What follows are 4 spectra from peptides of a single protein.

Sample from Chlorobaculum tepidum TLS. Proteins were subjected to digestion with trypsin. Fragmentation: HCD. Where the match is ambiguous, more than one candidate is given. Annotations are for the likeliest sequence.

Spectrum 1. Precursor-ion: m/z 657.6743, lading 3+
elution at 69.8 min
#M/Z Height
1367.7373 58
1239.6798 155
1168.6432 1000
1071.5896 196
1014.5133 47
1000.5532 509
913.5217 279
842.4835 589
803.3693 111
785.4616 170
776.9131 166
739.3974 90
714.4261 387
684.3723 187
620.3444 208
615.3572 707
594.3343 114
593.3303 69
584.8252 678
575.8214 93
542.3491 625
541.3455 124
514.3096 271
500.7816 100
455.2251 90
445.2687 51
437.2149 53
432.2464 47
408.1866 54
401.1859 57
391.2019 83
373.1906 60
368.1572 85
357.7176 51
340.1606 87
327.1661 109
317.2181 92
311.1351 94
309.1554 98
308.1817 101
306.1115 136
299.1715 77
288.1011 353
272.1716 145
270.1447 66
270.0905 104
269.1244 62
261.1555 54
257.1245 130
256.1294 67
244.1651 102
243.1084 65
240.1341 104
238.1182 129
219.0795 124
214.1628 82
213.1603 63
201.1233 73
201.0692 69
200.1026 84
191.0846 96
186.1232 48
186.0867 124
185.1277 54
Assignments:
* 272.1716 = y2 +PR
* 514.3096 = y5 +GGK
* 615.3572 = y6 +T
* 308.1817 = y6^2
* 714.4261 = y7 +V
* 357.7176 = y7^2
* 785.4616 = y8 +A
* 842.4835 = y9 +G
* 913.5217 = y10 +A
* 1000.5532 = y11 +S
* 500.7816 = y11^2
* 1071.5896 = y12 +A
* 1168.6432 = y13 +P
* 584.8252 = y13^2
* 1239.6798 = y14 +A
* 620.3444 = y14^2
* 1367.7373 = y16 +GA
* 684.3723 = y16^2
* 776.9131 = y18^2 +GQ
* 219.0795 = b2 +MS
* 306.1115 = b3 +S
* 803.3693 = b9
* 575.8214 = y13-H2O^2
* 739.3974 = y17-H2O^2
* 201.0692 = b2-H2O
* 288.1011 = b3-H2O
* 401.1859 = b4-H2O
* 191.0846 = a2
* 186.0867 = GQ internal
* 186.1232 = GK internal
* 200.1026 = GAA internal
* 201.1233 = SL internal
* 238.1182 = PAS-H2O internal
* 240.1341 = AAP internal
* 243.1084 = GQG internal
* 256.1294 = PAS internal
* 257.1245 = QGA internal
* 299.1715 = LGQ internal
* 327.1661 = APAS internal
* 455.2251 = PASAGA internal
Matches:
- MSSLGQGAAPASAGAVTGGKPR, 99%

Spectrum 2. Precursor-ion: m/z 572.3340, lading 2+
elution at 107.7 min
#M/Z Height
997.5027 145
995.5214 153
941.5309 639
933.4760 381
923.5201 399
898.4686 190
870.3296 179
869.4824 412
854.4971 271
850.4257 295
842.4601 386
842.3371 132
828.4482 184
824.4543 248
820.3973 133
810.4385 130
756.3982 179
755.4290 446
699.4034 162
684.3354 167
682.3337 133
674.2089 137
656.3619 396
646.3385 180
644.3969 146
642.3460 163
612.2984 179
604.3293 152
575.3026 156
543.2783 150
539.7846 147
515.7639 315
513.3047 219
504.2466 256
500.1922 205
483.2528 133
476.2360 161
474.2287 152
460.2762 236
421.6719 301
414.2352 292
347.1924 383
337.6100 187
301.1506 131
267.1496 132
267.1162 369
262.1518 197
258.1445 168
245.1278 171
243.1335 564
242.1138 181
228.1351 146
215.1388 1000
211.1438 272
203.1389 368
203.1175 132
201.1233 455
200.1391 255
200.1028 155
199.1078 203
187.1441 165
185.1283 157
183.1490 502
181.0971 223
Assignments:
* 203.1389 = y2 +IA
* 243.1335 = b2 +IE
* 543.2783 = b5 +DGK
* 656.3619 = b6 +I
* 755.4290 = b7 +V
* 854.4971 = b8 +V
* 941.5309 = b9 +S
* 185.1283 = y2-H2O
* 923.5201 = b9-H2O
* 215.1388 = a2
* 301.1506 = DGK internal
* 414.2352 = DGKI internal
Matches:
- IEDGKIVVSIA, 99%
Likely co-fragmented peptide: M(+15.99)FGFAVEAEK, 2+, precursor 572.77. Ions: y3 347.1924, y4 476.2360, y5 575.3026, y6 646.3385, y8 850.4257, y9 997.5027

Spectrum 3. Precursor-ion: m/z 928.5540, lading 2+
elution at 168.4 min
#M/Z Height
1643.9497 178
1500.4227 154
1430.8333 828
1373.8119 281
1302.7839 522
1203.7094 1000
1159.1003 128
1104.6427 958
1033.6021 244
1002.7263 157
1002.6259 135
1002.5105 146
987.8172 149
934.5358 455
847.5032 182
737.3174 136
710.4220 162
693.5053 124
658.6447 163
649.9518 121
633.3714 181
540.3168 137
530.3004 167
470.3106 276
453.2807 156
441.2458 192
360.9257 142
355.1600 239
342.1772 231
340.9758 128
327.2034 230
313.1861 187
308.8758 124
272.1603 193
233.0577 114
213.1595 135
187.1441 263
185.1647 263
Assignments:
* 470.3106 = y4
* 633.3714 = y5 +Y
* 847.5032 = y7 +TL
* 934.5358 = y8 +S
* 1033.6021 = y9 +V
* 1104.6427 = y10 +A
* 1203.7094 = y11 +V
* 1302.7839 = y12 +V
* 1373.8119 = y13 +A
* 1430.8333 = y14 +G
* 1643.9497 = y17 +GGV
* 213.1595 = b2 +IV
* 327.2034 = b4 +GG
* 453.2807 = y4-NH3
* 185.1647 = a2
* 313.1861 = VGGV internal
Matches:
- IVGGVGAVVAVSTLYPVVR, 99%

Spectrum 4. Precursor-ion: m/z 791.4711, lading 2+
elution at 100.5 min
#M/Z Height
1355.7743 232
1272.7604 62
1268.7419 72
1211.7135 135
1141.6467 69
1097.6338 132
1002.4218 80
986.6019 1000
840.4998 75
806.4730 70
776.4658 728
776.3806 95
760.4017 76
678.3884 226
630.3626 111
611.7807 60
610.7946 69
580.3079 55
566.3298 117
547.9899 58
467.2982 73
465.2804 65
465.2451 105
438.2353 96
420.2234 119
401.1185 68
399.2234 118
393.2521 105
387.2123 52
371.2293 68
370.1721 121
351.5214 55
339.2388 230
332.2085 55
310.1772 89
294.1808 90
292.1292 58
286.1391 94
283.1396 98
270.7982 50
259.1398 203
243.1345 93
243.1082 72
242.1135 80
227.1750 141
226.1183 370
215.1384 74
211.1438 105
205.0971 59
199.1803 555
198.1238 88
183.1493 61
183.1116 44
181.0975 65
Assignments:
* 310.1772 = y2 +YK
* 438.2353 = y3 +Q
* 566.3298 = y4 +K
* 776.4658 = y6 +PL
* 986.6019 = y8 +PL
* 1211.7135 = y10 +PQ
* 1268.7419 = y11 +G
* 1355.7743 = y12 +S
* 678.3884 = y12^2
* 227.1750 = b2 +II
* 371.2293 = b4 +SG
* 806.4730 = b8
* 1272.7604 = b12
* 420.2234 = y3-H2O
* 1097.6338 = y9-NH3
* 199.1803 = a2
* 183.1493 = PL-CO internal
* 198.1238 = PQ-CO internal
* 211.1438 = PL internal
* 226.1183 = PQ internal
* 242.1135 = SGP internal
* 283.1396 = GPQ internal
* 292.1292 = QY internal
* 339.2388 = PLK internal
* 370.1721 = SGPQ internal
* 467.2982 = PLKQ internal
* 630.3626 = PLKQY internal
Matches:
- IISGPQPLPLKQYK, 99%

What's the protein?
Cytochrome b6-f complex iron-sulfur subunit (petC, Q9F722).

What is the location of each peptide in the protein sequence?
MSSLGQGAAPASAGAVTGGKPR (13-34), IVGGVGAVVAVSTLYPVVR (52-70), IISGPQPLPLKQYK (155-168), IEDGKIVVSIA (171-181).

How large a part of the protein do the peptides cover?
Of the 181 residues in the protein, the peptides cover 66, or 36%.